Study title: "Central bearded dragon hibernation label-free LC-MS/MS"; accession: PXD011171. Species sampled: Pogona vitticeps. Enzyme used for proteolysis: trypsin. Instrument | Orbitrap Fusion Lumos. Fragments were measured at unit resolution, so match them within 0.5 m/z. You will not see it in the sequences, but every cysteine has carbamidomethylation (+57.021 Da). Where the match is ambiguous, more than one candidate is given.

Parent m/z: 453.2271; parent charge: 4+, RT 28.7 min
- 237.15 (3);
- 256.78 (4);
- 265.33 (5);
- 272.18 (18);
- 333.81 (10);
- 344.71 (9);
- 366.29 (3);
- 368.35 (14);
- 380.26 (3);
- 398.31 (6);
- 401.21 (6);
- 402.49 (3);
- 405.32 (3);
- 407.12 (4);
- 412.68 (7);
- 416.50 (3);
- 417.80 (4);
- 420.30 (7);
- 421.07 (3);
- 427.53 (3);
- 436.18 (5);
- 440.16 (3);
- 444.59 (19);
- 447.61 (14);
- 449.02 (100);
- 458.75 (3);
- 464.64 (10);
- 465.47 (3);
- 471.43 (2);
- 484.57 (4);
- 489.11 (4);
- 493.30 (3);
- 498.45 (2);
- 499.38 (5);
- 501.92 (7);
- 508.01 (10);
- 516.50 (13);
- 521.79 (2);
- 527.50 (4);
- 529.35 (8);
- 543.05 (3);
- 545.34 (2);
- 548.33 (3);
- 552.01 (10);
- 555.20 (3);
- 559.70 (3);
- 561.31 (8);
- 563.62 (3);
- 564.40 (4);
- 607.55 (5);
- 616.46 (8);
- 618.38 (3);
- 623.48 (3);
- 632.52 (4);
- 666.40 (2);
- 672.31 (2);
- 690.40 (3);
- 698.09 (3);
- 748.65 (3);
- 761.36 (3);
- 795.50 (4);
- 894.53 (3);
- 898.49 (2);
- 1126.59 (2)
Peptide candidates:
* EGKTYEAHVEHKEPR (confidence 99%)
Error: -0.7 ppm | Bonds covered: 10 of 14 | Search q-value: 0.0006 | Protein match: Tripartite motif-containing protein 72 (TRIM72, A0A6J0UQD9) | Organism: Pogona vitticeps | Measured neutral mass: 1808.879 Da | Residues the ladder does not order: E1-T4, P14-R15
Assignments:
272.18	y2+
333.81	y5++
344.71	y8+++
368.35	y9+++
401.21	y3+
447.61	y7++
449.02	parent-H2O++++
458.75	b8++
516.50	y8++
529.35	y4+
552.01	y9++
616.46	y10++
666.40	y5+
698.09	y11++
795.50	y6+
894.53	y7+
898.49	b8-H2O+